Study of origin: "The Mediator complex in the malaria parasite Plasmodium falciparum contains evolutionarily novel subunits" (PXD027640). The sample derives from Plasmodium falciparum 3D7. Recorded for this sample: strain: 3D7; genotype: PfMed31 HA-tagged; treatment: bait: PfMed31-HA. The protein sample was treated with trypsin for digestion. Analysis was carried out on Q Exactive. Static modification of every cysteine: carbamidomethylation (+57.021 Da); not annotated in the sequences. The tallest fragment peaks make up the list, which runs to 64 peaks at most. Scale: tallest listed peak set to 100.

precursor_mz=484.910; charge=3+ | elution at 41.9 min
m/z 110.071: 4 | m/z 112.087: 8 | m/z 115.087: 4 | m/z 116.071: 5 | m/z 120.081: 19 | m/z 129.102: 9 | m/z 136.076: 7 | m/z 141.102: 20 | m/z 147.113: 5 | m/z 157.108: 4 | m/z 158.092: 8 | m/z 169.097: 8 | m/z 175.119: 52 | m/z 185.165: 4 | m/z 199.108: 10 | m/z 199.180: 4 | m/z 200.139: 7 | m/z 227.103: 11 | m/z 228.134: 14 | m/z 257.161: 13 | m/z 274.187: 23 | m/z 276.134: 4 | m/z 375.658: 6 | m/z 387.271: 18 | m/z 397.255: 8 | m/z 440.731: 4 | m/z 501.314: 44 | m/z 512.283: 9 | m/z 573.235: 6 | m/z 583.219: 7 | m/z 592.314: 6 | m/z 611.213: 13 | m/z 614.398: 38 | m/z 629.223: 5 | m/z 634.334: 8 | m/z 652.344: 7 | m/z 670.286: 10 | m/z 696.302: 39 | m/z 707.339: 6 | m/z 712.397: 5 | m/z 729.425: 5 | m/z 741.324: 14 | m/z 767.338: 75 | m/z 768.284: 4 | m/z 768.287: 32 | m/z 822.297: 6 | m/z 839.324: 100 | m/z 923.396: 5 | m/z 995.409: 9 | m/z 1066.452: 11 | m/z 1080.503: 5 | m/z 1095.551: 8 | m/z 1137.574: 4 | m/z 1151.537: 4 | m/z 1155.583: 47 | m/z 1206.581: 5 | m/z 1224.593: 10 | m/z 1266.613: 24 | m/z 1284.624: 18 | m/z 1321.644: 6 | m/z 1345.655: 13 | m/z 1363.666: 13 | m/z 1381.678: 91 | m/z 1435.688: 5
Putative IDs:
  APEFQIDLNIVR, carrying a calcium ion in place of two protons (+37.947 Da) at an undetermined site, 90%
Protein match: GTP-binding nuclear protein Ran (P38545) | Protein positions: 182-193 | Species: Plasmodium falciparum | Observed mass: 1451.708 Da
Explained peaks: 112.087 (R-NH3 immonium), 120.081 (F immonium), 141.102 (a_2), 157.108 (y_1-H2O), 158.092 (y_1-NH3), 169.097 (b_2), 175.119 (y_1), 199.108 (int. PE-CO), 200.139 (int. LN-CO), 227.103 (int. PE), 228.134 (int. LN), 257.161 (y_2-NH3), 274.187 (y_2), 276.134 (int. FQ), 387.271 (y_3), 440.731 (y_7²⁺), 501.314 (y_4), 614.398 (y_5), 768.287 (int. PEFQID(ca)), 822.297 (b_7-NH3), 839.324 (b_7), 1066.452 (b_9), 1137.574 (y_9-H2O), 1155.583 (y_9), 1266.613 (y_10-H2O), 1284.624 (y_10), 1363.666 (y_11-H2O), 1381.678 (y_11)